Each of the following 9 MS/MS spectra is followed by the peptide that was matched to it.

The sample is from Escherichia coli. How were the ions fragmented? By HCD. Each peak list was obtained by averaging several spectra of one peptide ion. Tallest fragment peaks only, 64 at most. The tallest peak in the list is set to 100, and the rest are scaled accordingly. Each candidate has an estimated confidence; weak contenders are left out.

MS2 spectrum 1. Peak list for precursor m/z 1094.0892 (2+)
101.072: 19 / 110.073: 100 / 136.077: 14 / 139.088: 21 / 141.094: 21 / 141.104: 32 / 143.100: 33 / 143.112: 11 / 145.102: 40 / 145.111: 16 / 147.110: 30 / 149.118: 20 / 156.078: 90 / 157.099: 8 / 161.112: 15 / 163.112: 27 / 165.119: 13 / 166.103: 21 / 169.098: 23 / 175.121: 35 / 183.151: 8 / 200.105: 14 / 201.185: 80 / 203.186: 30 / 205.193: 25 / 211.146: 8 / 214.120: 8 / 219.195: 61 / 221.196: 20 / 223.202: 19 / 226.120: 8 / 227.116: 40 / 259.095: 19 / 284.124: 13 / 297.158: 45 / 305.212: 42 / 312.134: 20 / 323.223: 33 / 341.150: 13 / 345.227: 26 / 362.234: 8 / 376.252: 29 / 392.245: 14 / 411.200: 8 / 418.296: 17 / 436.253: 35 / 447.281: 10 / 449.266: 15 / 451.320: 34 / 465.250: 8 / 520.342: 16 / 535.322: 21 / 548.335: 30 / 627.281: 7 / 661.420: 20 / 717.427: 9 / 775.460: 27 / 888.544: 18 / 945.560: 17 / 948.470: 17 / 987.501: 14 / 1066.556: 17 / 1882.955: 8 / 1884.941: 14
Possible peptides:
#1 (itraq8)-SGVINLGPADSTFLANVAH [99%]
PTMs: an iTRAQ 8-plex tag on the N-terminus; Formula: C90[13C]7H155N26[15N]O30; Monoisotopic mass: 2186.1638 Da; Intensity explained: 30%
Peak labels: imm. H 110.073, y(1) 156.078, int. GPA 226.120, y(2) 227.116, int. PAD 284.124, whole tag 305.212, int. GPAD 341.150, b(1) 392.245, b(2) 449.266, a(3) 520.342, b(3) 548.335, b(4) 661.420, b(5) 775.460, b(6) 888.544, b(7) 945.560

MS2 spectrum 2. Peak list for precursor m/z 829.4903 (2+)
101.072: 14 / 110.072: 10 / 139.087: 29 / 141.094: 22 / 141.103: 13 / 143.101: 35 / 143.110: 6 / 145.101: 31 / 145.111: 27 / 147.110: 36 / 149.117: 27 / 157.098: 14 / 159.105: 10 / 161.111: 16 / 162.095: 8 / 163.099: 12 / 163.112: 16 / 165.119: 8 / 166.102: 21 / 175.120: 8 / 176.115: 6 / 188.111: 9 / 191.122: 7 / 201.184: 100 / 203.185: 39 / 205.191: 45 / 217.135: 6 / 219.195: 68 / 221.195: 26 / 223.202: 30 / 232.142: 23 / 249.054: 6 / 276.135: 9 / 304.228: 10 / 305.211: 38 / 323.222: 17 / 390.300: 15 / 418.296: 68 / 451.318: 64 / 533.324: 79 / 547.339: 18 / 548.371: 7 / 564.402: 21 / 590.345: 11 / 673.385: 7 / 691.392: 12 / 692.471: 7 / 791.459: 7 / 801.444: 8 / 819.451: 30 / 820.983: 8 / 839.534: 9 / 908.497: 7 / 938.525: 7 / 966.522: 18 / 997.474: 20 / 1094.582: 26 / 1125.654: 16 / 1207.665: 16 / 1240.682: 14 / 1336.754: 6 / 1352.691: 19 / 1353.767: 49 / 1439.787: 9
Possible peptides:
#1 (itraq8)-LDGTQFQLK(itraq8) [99%]
PTMs: an iTRAQ 8-plex tag on the N-terminus and an iTRAQ 8-plex tag on K9; Formula: C61[13C]14H124N18[15N]2O21; Monoisotopic mass: 1656.9660 Da; Intensity explained: 35%
Peak labels: imm. Q 101.072, whole tag 305.211, a(1) 390.300, b(1) 418.296, y(1) 451.318, b(2) 533.324, y(2) 564.402, b(3) 590.345, b(4)-H2O 673.385, b(4) 691.392, a(5) 791.459, b(5)-H2O 801.444, b(5) 819.451, parent-NH3^2 820.983, y(4) 839.534, a(6) 938.525, b(6) 966.522, b(7) 1094.582, y(7) 1125.654, b(8) 1207.665, y(8) 1240.682

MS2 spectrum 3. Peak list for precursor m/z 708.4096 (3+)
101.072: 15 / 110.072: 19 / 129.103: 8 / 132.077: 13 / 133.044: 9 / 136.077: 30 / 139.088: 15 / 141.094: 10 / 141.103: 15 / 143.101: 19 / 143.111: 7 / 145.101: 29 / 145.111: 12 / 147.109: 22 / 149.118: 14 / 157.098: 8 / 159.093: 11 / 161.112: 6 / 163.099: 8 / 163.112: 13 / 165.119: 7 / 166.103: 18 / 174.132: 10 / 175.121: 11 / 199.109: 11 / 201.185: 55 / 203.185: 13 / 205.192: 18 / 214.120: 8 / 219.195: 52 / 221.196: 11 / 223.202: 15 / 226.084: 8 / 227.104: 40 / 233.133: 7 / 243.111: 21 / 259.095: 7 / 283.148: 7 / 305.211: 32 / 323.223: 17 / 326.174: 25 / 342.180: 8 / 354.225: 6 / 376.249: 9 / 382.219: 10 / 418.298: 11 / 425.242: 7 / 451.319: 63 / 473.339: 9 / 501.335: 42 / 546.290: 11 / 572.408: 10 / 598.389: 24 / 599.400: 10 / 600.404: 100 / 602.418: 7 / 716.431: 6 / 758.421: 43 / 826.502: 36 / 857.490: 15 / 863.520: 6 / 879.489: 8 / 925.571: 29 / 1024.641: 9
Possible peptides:
#1 (itraq8)-PVVPEVVNQVC(cam)FK(itraq8) [99%]
PTMs: an iTRAQ 8-plex tag on the N-terminus, carbamidomethylation on C11 and an iTRAQ 8-plex tag on K13; Formula: C83[13C]14H159N23[15N]2O25S; Monoisotopic mass: 2122.2070 Da; Intensity explained: 42%
Peak labels: imm. Q 101.072, imm. C(cam) 133.044, whole tag 305.211, int. VPE 326.174, int. VNQ 342.180, int. VVPE 425.242, y(1) 451.319, a(2) 473.339, b(2) 501.335, a(3) 572.408, y(2) 598.389, y(2) isotope 599.400, b(3) 600.404, y(3) 758.421, b(5) 826.502, y(4) 857.490, b(6) 925.571, b(7) 1024.641

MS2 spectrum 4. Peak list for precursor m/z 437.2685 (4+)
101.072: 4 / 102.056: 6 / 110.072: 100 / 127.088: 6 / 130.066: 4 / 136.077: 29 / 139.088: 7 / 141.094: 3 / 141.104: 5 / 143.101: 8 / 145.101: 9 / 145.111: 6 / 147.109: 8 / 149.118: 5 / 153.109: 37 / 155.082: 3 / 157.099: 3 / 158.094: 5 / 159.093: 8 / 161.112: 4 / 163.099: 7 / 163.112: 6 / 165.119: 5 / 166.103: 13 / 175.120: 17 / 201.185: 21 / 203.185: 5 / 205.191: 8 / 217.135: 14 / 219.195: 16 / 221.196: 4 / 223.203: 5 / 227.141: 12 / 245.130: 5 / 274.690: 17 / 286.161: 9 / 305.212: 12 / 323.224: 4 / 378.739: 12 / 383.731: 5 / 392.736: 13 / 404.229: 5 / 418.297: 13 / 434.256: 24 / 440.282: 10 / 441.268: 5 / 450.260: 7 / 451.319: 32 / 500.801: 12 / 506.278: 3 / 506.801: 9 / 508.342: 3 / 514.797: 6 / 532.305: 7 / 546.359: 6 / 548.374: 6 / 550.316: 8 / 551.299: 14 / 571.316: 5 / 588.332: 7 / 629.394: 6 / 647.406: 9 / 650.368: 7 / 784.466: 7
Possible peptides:
#1 (itraq8)-LQTHPFLGPK(itraq8) [99%]
PTMs: an iTRAQ 8-plex tag on the N-terminus and an iTRAQ 8-plex tag on K10; Formula: C68[13C]14H132N20[15N]2O19; Monoisotopic mass: 1745.0449 Da; Intensity explained: 35%
Peak labels: imm. Q 101.072, imm. H 110.072, y(2)^2 274.690, whole tag 305.212, b(4)-H2O^2 383.731, b(4)^2 392.736, b(1) 418.297, y(1) 451.319, b(6)-NH3^2 506.278, b(6)^2 514.797, b(2) 546.359, y(2) 548.374, b(3)-H2O 629.394, b(3) 647.406, b(4) 784.466

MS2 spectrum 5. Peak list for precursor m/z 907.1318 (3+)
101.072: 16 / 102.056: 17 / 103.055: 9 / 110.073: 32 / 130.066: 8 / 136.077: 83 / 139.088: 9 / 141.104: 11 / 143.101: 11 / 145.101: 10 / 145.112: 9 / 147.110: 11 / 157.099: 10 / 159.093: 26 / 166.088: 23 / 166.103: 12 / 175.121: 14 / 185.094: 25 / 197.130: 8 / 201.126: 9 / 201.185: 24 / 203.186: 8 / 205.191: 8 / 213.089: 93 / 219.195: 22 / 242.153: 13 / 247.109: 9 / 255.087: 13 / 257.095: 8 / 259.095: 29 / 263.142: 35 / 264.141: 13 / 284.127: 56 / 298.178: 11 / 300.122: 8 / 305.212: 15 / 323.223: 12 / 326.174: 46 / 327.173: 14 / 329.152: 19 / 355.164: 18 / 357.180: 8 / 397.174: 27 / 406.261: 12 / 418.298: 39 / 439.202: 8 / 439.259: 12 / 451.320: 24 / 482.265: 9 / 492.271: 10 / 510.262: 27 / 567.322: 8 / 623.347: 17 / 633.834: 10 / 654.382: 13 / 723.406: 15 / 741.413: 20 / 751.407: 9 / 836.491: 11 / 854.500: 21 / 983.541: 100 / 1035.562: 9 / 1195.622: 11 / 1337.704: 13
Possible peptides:
#1 (itraq8)-TTFSLEPDAAFGVPSPDLIQYF [90%]
PTMs: an iTRAQ 8-plex tag on the N-terminus; Formula: C121[13C]7H187N26[15N]O38; Monoisotopic mass: 2718.3736 Da; Intensity explained: 50%
Peak labels: imm. Q 101.072, imm. E 102.056, imm. Y 136.077, y(1) 166.088, int. PDA 284.127, int. SPD 300.122, whole tag 305.212, int. PDL 326.174, int. PDL isotope 327.173, y(2) 329.152, int. PDAA 355.164, int. PSPD 397.174, b(1) 406.261, y(3)-H2O 439.202, int. PDLI 439.259, int. PSPDL 510.262, int. PDLIQ 567.322, int. PSPDLI 623.347, b(3) 654.382, b(4)-H2O 723.406, b(4) 741.413, b(5)-H2O 836.491, b(5) 854.500, b(6) 983.541, b(8) 1195.622, b(10) 1337.704

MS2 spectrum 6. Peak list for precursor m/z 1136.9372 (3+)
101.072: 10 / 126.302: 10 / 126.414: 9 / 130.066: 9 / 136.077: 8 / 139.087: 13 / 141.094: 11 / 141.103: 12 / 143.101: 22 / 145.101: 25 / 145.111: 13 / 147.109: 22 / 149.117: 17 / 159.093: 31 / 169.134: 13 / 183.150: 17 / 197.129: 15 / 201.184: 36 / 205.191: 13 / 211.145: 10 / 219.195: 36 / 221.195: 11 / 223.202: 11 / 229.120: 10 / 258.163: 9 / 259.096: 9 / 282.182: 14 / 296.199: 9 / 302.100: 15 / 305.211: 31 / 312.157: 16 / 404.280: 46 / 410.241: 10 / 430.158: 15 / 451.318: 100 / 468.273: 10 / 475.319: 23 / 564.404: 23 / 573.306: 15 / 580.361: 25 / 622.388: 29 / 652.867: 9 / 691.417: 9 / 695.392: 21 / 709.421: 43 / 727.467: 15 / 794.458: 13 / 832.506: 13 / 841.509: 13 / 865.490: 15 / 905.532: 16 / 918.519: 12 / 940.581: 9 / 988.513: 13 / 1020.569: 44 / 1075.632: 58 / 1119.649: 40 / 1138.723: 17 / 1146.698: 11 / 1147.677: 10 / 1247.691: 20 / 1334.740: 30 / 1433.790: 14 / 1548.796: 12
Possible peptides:
#1 (itraq8)-VAFSPVDVQGEDLQWVGMAPLAVDEK(itraq8) [99%]
PTMs: an iTRAQ 8-plex tag on the N-terminus and an iTRAQ 8-plex tag on K26; Formula: C140[13C]14H242N36[15N]2O46S; Monoisotopic mass: 3407.7897 Da; Intensity explained: 63%
Peak labels: imm. Q 101.072, imm. W 159.093, int. PV-CO 169.134, int. PL-CO 183.150, int. PV 197.129, int. PL 211.145, int. DL 229.120, int. APL 282.182, int. GED 302.100, whole tag 305.211, int. PVD 312.157, b(1) 404.280, int. QGED 430.158, y(1) 451.318, b(2) 475.319, y(2) 580.361, b(3) 622.388, b(4)-H2O 691.417, y(3) 695.392, b(4) 709.421, y(4) 794.458, y(5) 865.490, b(6) 905.532, y(15)^2 988.513, b(7) 1020.569, y(7) 1075.632, b(8) 1119.649, y(8) 1146.698, b(9) 1247.691, y(10) 1334.740, b(11) 1433.790, b(12) 1548.796

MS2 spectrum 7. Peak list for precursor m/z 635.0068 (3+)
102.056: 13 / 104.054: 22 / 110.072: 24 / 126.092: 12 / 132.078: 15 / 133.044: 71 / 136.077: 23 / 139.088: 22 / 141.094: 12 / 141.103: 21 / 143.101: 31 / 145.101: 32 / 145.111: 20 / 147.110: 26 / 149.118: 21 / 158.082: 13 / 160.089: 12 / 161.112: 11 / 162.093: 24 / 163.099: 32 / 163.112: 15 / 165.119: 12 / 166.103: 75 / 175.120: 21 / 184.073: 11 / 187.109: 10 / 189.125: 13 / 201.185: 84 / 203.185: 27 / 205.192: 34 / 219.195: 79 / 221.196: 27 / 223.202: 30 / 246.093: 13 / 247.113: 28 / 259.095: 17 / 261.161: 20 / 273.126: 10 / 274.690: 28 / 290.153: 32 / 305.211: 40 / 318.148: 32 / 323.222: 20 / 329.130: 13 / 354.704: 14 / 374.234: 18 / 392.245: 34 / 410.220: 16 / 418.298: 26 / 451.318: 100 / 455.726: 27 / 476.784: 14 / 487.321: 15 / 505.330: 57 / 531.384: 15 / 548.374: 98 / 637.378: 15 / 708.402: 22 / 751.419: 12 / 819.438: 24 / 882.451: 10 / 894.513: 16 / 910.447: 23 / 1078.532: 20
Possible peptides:
#1 (itraq8)-SIMNC(cam)VSVC(cam)PK(itraq8) [99%]
PTMs: an iTRAQ 8-plex tag on the N-terminus, carbamidomethylation on C5, carbamidomethylation on C9 and an iTRAQ 8-plex tag on K11; Formula: C66[13C]14H139N21[15N]2O23S3; Monoisotopic mass: 1901.9987 Da; Intensity explained: 33%
Peak labels: imm. M 104.054, imm. C(cam) 133.044, y(2)^2 274.690, whole tag 305.211, y(3)^2 354.704, b(1) 392.245, y(1) 451.318, b(2)-H2O 487.321, b(2) 505.330, y(2) 548.374, y(3) 708.402, a(5) 882.451, y(5) 894.513, b(5) 910.447, b(7)-H2O 1078.532

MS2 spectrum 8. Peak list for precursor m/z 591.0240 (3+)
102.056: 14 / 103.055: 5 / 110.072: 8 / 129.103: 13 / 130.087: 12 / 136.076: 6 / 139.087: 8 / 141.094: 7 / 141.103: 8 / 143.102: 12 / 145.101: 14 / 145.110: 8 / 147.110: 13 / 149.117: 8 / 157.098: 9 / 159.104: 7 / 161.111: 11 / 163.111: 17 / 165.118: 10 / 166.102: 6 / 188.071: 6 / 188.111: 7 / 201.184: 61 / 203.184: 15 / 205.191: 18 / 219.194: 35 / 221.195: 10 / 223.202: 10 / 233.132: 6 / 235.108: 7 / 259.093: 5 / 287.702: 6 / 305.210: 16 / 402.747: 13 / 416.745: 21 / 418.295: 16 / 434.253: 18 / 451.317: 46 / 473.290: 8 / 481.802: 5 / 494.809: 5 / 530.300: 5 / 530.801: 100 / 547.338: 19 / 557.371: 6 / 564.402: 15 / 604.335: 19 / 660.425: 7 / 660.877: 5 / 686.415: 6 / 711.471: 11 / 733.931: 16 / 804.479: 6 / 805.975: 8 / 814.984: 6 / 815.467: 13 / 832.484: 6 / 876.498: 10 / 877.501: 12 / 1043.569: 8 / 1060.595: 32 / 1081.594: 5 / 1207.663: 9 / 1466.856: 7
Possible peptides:
#1 (itraq8)-LREELDFLK(itraq8) [99%]
PTMs: an iTRAQ 8-plex tag on the N-terminus and an iTRAQ 8-plex tag on K9; Formula: C67[13C]14H135N19[15N]2O22; Monoisotopic mass: 1770.0501 Da; Intensity explained: 41%
Peak labels: imm. E 102.056, b(2)^2 287.702, whole tag 305.210, b(4)^2 416.745, b(1) 418.295, y(1) 451.317, b(5)^2 473.290, b(6)^2 530.801, b(2)-NH3 557.371, y(2) 564.402, b(7)^2 604.335, b(8)^2 660.877, b(3)-NH3 686.415, y(3) 711.471, a(4) 804.479, b(4) 832.484, b(6)-NH3 1043.569, b(6) 1060.595, b(7) 1207.663

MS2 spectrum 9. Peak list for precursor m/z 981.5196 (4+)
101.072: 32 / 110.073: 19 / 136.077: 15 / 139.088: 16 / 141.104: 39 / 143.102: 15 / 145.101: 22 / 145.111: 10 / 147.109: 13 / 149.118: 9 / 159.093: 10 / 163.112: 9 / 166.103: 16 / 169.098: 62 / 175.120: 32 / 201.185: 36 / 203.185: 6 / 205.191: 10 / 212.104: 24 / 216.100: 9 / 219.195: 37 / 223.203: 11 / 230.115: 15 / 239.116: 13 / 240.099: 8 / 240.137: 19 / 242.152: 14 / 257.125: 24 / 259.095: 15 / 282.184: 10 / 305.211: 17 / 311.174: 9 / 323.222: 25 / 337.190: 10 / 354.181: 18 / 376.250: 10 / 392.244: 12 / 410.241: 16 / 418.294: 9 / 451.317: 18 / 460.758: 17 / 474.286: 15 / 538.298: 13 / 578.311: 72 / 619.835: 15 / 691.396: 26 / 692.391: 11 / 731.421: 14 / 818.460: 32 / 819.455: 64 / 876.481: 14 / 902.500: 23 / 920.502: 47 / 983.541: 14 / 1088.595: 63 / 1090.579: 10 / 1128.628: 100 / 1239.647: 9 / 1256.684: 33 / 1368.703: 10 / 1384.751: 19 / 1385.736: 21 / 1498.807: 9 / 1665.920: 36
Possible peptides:
#1 (itraq8)-SADIQTPAPAANTSISATQQPAIQQPNVSGTVWIR [90%]
PTMs: an iTRAQ 8-plex tag on the N-terminus; Formula: C163[13C]7H276N49[15N]O56; Monoisotopic mass: 3922.0491 Da; Intensity explained: 70%
Peak labels: imm. Q 101.072, int. PA-CO 141.104, imm. W 159.093, int. PA 169.098, y(1) 175.120, int. PN 212.104, int. NT 216.100, int. QT 230.115, int. APA 240.137, int. IQ 242.152, int. QQ 257.125, int. PAI 282.184, whole tag 305.211, int. PNV 311.174, int. PAPA 337.190, int. QQP 354.181, b(1) 392.244, int. QPAI 410.241, y(3) 474.286, int. PAIQQ 538.298, b(3) 578.311, y(11)-H2O^2 619.835, b(4) 691.396, b(4) isotope 692.391, y(6) 731.421, y(7) 818.460, b(5) 819.455, b(6)-H2O 902.500, b(6) 920.502, b(8) 1088.595, y(10) 1128.628, b(10)-NH3 1239.647, b(10) 1256.684, y(12) 1384.751, y(12) isotope 1385.736, y(15) 1665.920